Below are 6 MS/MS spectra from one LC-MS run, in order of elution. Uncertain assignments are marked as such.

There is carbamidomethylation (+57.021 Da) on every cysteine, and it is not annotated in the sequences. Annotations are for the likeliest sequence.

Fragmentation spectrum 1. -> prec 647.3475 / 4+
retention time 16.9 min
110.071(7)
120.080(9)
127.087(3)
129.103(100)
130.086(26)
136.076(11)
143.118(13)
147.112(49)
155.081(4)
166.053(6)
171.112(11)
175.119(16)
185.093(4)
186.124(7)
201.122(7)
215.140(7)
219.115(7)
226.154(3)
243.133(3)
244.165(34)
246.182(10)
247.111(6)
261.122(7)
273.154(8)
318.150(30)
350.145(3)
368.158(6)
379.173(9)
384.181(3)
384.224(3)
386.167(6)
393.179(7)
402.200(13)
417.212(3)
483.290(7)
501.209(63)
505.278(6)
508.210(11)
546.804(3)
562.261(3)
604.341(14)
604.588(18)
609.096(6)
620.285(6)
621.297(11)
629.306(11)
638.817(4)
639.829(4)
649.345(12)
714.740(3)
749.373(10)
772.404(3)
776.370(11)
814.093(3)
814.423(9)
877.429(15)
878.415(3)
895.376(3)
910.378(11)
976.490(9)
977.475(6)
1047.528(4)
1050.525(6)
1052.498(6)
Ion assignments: none
Peptide candidates: no reliable match

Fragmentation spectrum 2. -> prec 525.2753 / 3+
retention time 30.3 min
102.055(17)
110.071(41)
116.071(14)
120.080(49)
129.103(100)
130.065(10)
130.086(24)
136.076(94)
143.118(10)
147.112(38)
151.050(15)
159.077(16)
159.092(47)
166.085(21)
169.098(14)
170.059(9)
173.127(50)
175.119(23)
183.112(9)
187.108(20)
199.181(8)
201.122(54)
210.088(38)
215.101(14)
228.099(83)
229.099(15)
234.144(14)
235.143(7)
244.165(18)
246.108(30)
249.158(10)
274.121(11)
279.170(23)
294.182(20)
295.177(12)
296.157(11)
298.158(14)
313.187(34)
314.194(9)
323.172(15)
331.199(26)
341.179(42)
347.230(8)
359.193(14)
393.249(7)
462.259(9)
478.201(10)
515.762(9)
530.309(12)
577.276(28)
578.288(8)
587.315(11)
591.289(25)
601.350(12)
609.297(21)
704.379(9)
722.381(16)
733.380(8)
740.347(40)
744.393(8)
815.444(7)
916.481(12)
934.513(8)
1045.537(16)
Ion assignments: 147.112 -> y1 +K, 587.315 -> y7, 159.077 -> b2 +TG, 246.108 -> b3 +S, 129.103 -> y1-H2O, 130.086 -> y1-NH3, 187.108 -> y2-NH3, 228.099 -> b3-H2O
Peptide candidates: {"TGSGSGRKAGAGSAPAGGK": "60%", "TGTLTRNLM[Oxidation]EFFK": "5%"}
More than one peptide fits the precursor and some of the fragments.

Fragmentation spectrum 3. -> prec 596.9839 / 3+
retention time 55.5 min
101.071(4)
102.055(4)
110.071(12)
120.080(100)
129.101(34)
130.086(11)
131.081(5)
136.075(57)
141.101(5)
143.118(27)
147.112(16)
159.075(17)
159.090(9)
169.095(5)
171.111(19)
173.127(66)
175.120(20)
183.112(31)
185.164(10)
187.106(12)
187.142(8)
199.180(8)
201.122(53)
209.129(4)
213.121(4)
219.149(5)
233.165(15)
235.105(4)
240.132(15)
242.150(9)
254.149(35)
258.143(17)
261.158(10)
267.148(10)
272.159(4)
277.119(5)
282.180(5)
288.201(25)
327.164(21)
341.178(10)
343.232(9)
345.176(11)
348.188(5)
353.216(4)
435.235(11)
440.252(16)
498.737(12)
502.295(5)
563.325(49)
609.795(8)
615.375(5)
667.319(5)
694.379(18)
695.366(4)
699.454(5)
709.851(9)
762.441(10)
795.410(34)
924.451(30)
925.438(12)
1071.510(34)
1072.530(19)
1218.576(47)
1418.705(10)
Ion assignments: none
Peptide candidates: no peptide assigned

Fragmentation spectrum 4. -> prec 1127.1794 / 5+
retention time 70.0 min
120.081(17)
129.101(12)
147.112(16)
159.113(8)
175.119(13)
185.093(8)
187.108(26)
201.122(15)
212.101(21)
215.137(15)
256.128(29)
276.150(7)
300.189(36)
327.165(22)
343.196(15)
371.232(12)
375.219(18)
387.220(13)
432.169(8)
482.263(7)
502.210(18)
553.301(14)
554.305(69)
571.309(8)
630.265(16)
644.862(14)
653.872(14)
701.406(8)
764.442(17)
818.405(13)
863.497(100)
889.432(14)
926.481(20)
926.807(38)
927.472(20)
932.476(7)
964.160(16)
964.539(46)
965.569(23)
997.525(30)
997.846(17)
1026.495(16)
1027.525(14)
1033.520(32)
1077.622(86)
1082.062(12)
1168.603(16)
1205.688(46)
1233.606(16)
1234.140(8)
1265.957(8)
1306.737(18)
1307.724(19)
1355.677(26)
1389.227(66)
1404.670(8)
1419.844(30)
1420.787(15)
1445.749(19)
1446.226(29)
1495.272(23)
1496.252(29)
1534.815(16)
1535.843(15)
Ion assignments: none
Peptide candidates: no confident match

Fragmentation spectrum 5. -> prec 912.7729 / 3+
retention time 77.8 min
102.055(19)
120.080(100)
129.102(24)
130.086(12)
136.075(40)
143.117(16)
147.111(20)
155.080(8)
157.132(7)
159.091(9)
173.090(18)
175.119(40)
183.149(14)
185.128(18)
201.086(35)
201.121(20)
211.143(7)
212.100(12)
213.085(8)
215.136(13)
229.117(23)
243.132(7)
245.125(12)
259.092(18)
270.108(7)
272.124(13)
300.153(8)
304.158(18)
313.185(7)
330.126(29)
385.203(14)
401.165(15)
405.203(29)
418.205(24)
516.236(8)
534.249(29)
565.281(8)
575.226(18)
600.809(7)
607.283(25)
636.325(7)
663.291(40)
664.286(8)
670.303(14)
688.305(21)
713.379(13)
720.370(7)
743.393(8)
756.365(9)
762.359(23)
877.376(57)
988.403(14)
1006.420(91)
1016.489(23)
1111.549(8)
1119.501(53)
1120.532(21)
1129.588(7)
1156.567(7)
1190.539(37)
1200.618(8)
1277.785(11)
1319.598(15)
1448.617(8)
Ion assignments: none
Peptide candidates: no confident match

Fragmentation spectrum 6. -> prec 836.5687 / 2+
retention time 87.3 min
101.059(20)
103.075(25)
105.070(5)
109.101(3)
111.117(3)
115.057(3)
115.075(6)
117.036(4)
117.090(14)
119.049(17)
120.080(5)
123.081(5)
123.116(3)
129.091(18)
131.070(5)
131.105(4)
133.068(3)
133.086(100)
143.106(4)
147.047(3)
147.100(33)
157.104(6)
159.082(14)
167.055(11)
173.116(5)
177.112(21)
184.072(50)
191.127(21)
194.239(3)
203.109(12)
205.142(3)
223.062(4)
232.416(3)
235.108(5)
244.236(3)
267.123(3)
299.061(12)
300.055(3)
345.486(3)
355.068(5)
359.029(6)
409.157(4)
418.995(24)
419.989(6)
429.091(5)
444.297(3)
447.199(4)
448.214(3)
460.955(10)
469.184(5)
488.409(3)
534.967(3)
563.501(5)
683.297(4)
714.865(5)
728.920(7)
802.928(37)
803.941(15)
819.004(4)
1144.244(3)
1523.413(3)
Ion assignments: none
Peptide candidates: unidentified

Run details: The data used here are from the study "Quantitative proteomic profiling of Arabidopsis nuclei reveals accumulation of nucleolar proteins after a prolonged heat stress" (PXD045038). The sample was sourced from Arabidopsis thaliana. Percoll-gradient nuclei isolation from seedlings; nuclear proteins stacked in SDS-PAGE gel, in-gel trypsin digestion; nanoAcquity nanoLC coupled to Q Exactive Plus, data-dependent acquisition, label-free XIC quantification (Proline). Experimental condition: strain: Col-0; material: seedling nuclei; time: 15-day-old seedlings; medium: MS medium with 1% sucrose; extract: nuclear protein extract. Proteins were cut into peptides with trypsin. Instrument = Q Exactive Plus.